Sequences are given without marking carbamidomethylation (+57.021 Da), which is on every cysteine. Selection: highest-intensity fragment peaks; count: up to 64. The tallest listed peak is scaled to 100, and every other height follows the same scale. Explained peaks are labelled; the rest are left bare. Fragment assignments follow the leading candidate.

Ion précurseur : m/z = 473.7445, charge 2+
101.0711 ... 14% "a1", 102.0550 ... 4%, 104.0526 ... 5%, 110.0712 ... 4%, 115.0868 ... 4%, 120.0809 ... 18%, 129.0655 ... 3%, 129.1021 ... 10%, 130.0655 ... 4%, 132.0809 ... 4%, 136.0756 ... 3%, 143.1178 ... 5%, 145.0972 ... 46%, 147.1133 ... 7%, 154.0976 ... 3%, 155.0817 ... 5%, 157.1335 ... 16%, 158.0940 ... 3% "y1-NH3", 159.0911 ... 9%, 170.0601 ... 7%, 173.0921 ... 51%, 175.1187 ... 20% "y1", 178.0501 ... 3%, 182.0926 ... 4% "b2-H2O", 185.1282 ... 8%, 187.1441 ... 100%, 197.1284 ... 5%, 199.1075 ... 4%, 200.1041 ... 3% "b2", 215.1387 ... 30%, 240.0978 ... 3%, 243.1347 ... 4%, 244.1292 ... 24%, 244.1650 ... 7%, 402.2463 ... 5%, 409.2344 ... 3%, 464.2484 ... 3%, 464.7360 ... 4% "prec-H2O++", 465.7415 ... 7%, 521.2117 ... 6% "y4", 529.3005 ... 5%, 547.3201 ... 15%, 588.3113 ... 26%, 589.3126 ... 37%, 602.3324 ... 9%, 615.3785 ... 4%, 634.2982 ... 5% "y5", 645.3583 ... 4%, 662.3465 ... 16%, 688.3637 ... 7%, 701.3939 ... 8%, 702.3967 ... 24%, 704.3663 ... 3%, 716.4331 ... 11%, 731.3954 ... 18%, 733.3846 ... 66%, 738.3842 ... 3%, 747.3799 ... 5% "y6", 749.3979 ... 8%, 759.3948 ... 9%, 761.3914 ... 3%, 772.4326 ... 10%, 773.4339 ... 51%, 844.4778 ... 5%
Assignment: QALLDCAR
Confidence: 90%
Modifications: only the fixed ones
Formula: C38H67N13O13S
Monoisotopic mass: 945.4702 Da
Mass error: +4.5 ppm
Matched intensity: 8%
Bonds covered: 4 of 7
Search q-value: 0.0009
Residues the ladder does not order: Q1-A2, D5-A7

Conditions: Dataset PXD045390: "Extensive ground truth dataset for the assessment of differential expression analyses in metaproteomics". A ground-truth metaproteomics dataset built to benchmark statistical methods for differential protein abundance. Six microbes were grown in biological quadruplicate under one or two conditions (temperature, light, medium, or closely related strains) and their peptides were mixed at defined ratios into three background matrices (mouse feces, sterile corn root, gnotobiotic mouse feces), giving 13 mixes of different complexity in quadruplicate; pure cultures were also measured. The digest was prepared with trypsin. Which instrument and fragmentation? Orbitrap Exploris 480 and HCD.